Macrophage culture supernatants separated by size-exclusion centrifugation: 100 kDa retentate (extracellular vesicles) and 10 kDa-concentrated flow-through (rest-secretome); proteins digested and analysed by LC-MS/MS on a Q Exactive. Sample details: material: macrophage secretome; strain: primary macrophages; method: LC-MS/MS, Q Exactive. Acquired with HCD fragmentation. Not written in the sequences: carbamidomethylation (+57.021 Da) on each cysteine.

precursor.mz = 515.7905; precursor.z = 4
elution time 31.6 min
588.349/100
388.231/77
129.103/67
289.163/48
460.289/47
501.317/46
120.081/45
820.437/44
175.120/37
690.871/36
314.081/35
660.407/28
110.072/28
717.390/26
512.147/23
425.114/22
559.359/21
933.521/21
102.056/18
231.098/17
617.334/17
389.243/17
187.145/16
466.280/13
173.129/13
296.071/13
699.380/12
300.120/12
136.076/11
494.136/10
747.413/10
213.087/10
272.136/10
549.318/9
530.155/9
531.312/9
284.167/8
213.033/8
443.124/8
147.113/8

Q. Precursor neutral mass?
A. That works out to 2059.133 Da: (m/z − 1.00728) × 4.

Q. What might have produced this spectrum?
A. KSLHTLFGDKLCTVATLR
Match probability: 99%

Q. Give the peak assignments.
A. 110.072 (imm H); 120.081 (imm F); 175.120 (y1); 284.167 (b5^2+); 460.289 (y4); 466.280 (b4); 531.312 (y9^2+); 549.318 (b5-18); 559.359 (y5); 617.334 (y11^2+); 660.407 (y6); 690.871 (y12^2+); 747.413 (y13^2+); 820.437 (y7); 933.521 (y8)